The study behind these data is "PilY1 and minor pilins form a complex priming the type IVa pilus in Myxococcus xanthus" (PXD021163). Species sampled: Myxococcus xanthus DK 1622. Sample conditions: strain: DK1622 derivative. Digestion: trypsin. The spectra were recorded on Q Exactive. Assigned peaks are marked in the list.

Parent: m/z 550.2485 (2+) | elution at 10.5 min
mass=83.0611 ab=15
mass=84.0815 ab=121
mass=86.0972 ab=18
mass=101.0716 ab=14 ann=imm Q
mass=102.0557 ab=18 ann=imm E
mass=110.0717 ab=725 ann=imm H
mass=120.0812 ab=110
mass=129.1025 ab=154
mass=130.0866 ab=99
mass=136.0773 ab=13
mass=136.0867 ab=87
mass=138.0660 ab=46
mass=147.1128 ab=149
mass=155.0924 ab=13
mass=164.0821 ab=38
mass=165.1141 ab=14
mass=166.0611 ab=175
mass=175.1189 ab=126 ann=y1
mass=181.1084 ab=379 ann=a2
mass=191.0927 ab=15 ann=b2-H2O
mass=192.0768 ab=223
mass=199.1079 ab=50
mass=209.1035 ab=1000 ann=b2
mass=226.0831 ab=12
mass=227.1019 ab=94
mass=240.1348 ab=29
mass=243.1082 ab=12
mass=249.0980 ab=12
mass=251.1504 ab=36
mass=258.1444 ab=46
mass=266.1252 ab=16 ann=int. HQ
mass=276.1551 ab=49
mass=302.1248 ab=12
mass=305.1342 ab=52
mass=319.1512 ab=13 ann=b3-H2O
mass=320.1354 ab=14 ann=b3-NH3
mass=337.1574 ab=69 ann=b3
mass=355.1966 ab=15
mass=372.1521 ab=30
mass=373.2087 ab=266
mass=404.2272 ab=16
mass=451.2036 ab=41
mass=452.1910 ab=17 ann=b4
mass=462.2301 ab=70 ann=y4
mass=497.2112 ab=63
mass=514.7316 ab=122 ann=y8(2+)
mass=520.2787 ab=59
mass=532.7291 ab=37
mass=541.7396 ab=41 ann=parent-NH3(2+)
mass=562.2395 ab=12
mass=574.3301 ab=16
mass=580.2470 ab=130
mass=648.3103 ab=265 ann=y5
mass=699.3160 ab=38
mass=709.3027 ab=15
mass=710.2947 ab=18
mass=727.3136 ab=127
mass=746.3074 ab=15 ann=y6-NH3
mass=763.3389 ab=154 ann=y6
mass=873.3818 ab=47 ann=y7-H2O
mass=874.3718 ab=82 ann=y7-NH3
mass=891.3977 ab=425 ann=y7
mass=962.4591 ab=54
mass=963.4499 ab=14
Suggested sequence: AHQDWGTER, 99%
PTMs: none | Monoisotopic mass: 1098.4843 Da | Precursor error: -1.7 ppm | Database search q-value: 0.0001 | From protein: Acetyltransferase, GNAT family (MXAN_4161, Q1D4T7) | Species: Myxococcus xanthus | Order not fixed by the main ion series: G6-E8
Further peaks fit a co-eluting peptide: HANQEFPEK/2 at m/z 550.26, with y1 (147.1128), y2 (276.1551), y3 (373.2087), b4 (451.2036), y4 (520.2787), b5 (580.2470), b6 (727.3136), y8 (962.4591)